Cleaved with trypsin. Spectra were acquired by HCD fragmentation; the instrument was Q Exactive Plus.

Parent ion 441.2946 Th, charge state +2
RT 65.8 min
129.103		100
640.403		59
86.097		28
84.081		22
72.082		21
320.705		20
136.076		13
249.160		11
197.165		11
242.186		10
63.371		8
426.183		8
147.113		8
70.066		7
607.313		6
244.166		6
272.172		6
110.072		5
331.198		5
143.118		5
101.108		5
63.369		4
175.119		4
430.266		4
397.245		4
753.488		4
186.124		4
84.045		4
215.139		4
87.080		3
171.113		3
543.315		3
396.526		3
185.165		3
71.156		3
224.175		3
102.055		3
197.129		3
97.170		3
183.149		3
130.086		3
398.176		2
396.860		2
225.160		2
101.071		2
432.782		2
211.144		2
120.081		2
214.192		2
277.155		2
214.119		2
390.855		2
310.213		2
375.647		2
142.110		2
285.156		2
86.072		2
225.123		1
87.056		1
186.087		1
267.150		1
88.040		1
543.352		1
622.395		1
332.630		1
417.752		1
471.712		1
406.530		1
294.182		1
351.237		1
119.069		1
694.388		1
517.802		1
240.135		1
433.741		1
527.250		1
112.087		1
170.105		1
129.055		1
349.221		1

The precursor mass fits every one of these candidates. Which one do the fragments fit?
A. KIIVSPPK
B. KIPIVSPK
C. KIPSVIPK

Candidate B, KIPIVSPK. The b and y ion matches total 6 for A, 9 for B and 7 for C.

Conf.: 99%
Fragment ions:
ion	m/z
imm(P)	70.07
imm(V)	72.08
imm(K-NH3)	84.08
imm(L/I)	86.10
a1+	101.11
y1-H2O+	129.10
y1-NH3+	130.09
y1+	147.11
a2+	214.19
b2-H2O+	224.18
b2-NH3+	225.16
b2+	242.19
y2+	244.17
int PIV	310.21
y6++	320.71
y3+	331.20
int PIVS	397.25
y4+	430.27
prec-NH3++	432.78
y5+	543.35
y6-H2O+	622.40
y6+	640.40
y7+	753.49